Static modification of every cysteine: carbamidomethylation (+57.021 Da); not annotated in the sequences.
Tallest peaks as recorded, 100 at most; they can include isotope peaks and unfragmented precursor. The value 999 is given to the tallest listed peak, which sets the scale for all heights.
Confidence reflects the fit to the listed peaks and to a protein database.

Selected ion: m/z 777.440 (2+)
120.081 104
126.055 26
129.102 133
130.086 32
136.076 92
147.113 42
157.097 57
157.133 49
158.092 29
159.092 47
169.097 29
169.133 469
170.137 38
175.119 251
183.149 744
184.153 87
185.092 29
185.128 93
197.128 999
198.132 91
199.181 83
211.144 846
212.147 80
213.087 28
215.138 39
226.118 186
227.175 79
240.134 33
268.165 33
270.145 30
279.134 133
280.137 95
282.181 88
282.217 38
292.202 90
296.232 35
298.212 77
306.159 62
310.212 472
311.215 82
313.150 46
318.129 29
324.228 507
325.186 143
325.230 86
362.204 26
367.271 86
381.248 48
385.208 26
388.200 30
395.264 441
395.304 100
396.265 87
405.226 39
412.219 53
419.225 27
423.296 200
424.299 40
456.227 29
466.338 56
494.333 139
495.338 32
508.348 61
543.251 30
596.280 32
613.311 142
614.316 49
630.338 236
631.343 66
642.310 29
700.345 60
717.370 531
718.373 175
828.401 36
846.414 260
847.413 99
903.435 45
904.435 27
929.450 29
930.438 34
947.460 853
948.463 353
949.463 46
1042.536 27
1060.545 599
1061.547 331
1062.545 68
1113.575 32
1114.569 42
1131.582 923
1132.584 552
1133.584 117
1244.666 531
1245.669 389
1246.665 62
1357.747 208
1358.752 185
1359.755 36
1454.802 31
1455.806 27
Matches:
1. VPIIAITESPQVMR: 0.99
Mods: none | Calculated monoisotopic mass: 1552.8647 Da | Matched intensity: 91% | Bond coverage: 12 of 13 | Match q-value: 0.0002 | Protein match: Pyruvate kinase (pyk, Q73JX8) | Protein positions: 393-406 | Protein's organism: Treponema denticola | Observed mass: 1552.865 Da | Order not fixed by the main ion series: P10-Q11
Assigned peaks: internal SP-CO = 157.097; internal IA-CO = 157.133; y1-NH3 = 158.092; a2 = 169.133; a2 13C = 170.137; y1 = 175.119; internal PI-CO = 183.149; internal PI-CO 13C = 184.153; internal SP = 185.092; internal IA = 185.128; b2 = 197.128; b2 13C = 198.132; internal II-CO = 199.181; internal PI = 211.144; internal PI 13C = 212.147; internal IT = 215.138; internal PQ = 226.118; internal II = 227.175; a3 = 282.217; b3-H2O = 292.202; internal IIA = 298.212; y2 = 306.159; b3 = 310.212; b3 13C = 311.215; internal SPQ = 313.150; internal TES = 318.129; internal PII = 324.228; internal PQV = 325.186; internal PII 13C = 325.230; y3-NH3 = 388.200; internal PIIA = 395.264; a4 = 395.304; internal PIIA 13C = 396.265; y3 = 405.226; internal SPQV = 412.219; b4 = 423.296; b4 13C = 424.299; internal PQVM = 456.227; a5 = 466.338; b5 = 494.333; b5 13C = 495.338; internal PIIAI = 508.348; y5-NH3 = 613.311; y5-NH3 13C = 614.316; y5 = 630.338; y5 13C = 631.343; y6-NH3 = 700.345; y6 = 717.370; y6 13C = 718.373; y7-H2O = 828.401; y7 = 846.414; y7 13C = 847.413; y8-H2O = 929.450; y8-NH3 = 930.438; y8 = 947.460; y8 13C = 948.463; y8 13C2 = 949.463; y9-H2O = 1042.536; y9 = 1060.545; y9 13C = 1061.547; y9 13C2 = 1062.545; y10-H2O = 1113.575; y10-H2O 13C = 1114.569; y10 = 1131.582; y10 13C = 1132.584; y10 13C2 = 1133.584; y11 = 1244.666; y11 13C = 1245.669; y11 13C2 = 1246.665; y12 = 1357.747; y12 13C = 1358.752; y12 13C2 = 1359.755; y13 = 1454.802; y13 13C = 1455.806

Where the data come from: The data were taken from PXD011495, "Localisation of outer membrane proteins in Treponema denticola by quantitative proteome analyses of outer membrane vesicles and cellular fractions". The sample is from Treponema denticola ATCC 35405. The sample: strain: ATCC 35405. Proteins were digested with trypsin. Source instrument: Q Exactive.